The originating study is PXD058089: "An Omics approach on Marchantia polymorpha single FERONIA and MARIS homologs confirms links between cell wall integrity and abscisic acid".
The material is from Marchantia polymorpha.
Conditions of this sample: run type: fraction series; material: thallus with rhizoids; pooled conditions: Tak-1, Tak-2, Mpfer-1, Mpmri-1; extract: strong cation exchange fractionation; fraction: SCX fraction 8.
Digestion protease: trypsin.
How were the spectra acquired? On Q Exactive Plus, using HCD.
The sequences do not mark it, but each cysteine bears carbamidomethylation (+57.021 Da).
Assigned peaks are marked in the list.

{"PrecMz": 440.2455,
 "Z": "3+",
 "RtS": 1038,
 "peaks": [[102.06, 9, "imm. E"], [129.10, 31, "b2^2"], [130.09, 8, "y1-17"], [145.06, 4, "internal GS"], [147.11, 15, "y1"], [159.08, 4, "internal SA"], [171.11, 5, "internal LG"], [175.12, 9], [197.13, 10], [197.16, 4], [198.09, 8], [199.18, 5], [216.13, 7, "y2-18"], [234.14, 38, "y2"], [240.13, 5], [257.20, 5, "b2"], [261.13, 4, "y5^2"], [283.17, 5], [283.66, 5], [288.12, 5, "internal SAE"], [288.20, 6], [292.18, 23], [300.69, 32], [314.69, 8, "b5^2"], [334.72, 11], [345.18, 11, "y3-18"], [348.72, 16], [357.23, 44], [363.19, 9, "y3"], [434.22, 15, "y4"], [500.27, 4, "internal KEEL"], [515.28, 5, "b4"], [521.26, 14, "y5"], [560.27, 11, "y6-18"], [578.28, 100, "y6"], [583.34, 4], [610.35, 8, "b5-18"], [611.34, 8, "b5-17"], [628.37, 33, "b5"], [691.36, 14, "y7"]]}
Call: KKEELLGSAESK - 0.99
Mods: none; Calculated mass: 1317.7140 Da; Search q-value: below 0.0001; Neutral mass: 1317.715 Da